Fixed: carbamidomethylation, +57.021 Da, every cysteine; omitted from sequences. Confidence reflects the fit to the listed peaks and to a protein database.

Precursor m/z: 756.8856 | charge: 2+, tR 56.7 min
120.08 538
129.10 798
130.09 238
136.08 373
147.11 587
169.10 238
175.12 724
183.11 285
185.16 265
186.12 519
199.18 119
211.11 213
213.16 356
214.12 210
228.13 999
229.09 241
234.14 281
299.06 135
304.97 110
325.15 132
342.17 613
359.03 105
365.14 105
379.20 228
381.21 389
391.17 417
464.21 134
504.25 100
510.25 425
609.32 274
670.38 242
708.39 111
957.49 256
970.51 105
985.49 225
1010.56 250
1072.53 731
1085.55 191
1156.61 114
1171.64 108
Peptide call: LNNVSYNVVEFSK - 99%
Molecular formula: C68H105N17O22
Monoisotopic mass: 1511.7620 Da
Explained intensity: 65%
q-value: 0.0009
Neutral mass: 1511.757 Da
Cleavage: one end was not made by the enzyme
Order not shown by the fragments: L1-N2, Y6-N7
Peak labels:
228.13 → b2
129.10 → y1-H2O
1072.53 → y9
342.17 → b3
147.11 → y1
120.08 → immonium F
186.12 → internal NV-CO
510.25 → y4
381.21 → y3
136.08 → immonium Y
234.14 → y2
609.32 → y5
229.09 → internal NN
130.09 → y1-NH3
985.49 → y8
211.11 → b2-NH3
214.12 → internal NV
464.21 → internal NVSY
325.15 → b3-NH3
708.39 → y6
365.14 → internal SYN

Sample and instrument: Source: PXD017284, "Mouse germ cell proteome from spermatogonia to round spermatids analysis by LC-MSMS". Species of origin: Mus musculus. Recorded for this sample: material: male germ cells; fraction: fraction 5. The proteins were cleaved with trypsin. Mass spectrometer Q Exactive HF, fragmentation HCD.